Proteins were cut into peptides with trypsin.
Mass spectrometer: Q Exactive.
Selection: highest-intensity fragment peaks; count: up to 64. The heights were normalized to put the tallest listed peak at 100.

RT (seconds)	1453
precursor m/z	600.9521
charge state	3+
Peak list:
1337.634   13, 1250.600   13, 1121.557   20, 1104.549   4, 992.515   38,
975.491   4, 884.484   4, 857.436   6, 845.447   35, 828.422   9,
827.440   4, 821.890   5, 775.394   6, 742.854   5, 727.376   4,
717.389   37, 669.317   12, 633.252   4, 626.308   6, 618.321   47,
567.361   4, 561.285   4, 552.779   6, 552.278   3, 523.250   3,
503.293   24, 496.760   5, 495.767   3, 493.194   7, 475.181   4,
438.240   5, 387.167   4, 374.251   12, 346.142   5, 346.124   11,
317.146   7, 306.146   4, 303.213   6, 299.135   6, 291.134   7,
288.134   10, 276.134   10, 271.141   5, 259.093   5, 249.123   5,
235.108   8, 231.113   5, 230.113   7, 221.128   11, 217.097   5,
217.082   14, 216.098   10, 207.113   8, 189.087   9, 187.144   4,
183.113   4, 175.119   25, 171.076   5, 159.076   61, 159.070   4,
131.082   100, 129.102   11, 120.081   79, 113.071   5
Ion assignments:
y1 +R 175.119
y2 +K 303.213
y3 +A 374.251
y4 +E 503.293
y5 +D 618.321
y6 +V 717.389
y7 +Q 845.447
y8 +F 992.515
y8++ 496.760
y9 +E 1121.557
y9++ 561.285
y10 +E 1250.600
y11 +S 1337.634
y11++ 669.317
y12++ +F 742.854
y14++ +GT 821.890
b2 +SA 159.076
b3 +G 216.098
b4 +T 317.146
y7-H2O 827.440
y7-NH3 828.422
y8-NH3 975.491
y9-H2O++ 552.278
b4-H2O 299.135
a2 131.082
SE-CO internal 189.087
FS-CO internal 207.113
SE internal 217.082
FS-H2O internal 217.097
TF-CO internal 221.128
AGT internal 230.113
TF-H2O internal 231.113
FS internal 235.108
TF internal 249.123
EE internal 259.093
FQ internal 276.134
GTF-H2O internal 288.134
GTF internal 306.146
SEE internal 346.124
FSEE internal 493.194
imm. F 120.081
Putative IDs:
#1 SAGTFSEEFQVDEAKR (prob. 99%)
Precursor error: +1.0 ppm | Backbone bonds with an ion: 14 of 15 | Measured neutral mass: 1799.834 Da | Order not fixed by the main ion series: S1-A2